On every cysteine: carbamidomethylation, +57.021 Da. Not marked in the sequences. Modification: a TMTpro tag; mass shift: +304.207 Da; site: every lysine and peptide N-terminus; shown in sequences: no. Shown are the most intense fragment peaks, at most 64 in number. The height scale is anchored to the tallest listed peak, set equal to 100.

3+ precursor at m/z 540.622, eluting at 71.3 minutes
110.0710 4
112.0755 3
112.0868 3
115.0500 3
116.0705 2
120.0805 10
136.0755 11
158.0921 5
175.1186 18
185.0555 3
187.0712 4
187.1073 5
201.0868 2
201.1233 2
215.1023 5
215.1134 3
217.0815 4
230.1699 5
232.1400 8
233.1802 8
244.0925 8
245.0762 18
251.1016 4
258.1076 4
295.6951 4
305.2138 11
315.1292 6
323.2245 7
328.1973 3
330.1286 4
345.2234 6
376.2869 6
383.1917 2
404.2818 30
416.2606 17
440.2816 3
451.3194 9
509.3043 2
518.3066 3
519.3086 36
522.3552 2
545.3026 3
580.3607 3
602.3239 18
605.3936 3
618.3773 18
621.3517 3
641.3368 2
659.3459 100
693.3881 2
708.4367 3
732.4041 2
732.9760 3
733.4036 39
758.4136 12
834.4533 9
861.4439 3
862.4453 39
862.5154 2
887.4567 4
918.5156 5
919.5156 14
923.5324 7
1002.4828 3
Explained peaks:
y7 659.3459
b5 862.4453
b4 733.4036
b2 519.3086
b1 404.2818
y6 602.3239
b3 618.3773
y1 175.1186
internal-DE 245.0762
y4 416.2606
y8 758.4136
intact tag 305.2138
a5 834.4533
y2 232.1400
internal-GGE 244.0925
internal-GGEA 315.1292
y3 345.2234
a1 376.2869
internal-N[Deamidated]V 215.1023
internal-N[Deamidated]V-CO 187.1073
y1-NH3 158.0921
internal-DE-CO 217.0815
internal-N[Deamidated]VD 330.1286
y9 887.4567
internal-GEA 258.1076
internal-GE 187.0712
internal-GG 115.0500
y5 545.3026
y10 1002.4828
y2-NH3 215.1134
immonium R-NH3 112.0868
y3-NH3 328.1973
y7-H2O 641.3368
internal-EA 201.0868
Interpretation: VN[Deamidated]VDEVGGEALGR
Estimated confidence: 0.99
Other contenders: n/a
Molecular formula: C62[13C]7H115N17[15N]2O25
Bonds covered: 12 of 12
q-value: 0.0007
Protein match: Hemoglobin subunit beta (HBB, P68871)
Measured neutral mass: 1618.844 Da

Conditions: Sample: Homo sapiens. The digest was prepared with trypsin. Instrument: Orbitrap Exploris 480; fragmentation: HCD.